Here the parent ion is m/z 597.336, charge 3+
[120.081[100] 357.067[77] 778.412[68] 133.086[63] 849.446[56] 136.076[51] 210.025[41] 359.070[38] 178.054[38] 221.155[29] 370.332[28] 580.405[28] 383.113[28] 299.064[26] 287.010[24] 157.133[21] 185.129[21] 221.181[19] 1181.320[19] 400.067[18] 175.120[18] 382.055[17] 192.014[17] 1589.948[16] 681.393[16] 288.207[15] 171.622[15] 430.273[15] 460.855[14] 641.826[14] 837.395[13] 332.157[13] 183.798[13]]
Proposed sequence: LAASPGLAFLAGYQAALR
Confidence in the match: fairly high, 90%
Modified residues: none | Chemical formula: C83H132N22O22 | Calculated monoisotopic mass: 1788.9887 Da | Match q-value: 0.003 | Neutral mass: 1788.986 Da
Explained peaks: 175.120 = y1 | 288.207 = y2 | 430.273 = y4 | 778.412 = y7 | 849.446 = y8 | 185.129 = b2 | 681.393 = b8 | 157.133 = a2 | 120.081 = immonium F | 136.076 = immonium Y

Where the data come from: The protease used was trypsin. MS used: Orbitrap Fusion. Peaks come from MaxQuant's processed lists, in which most multiply charged fragments are given as 1+.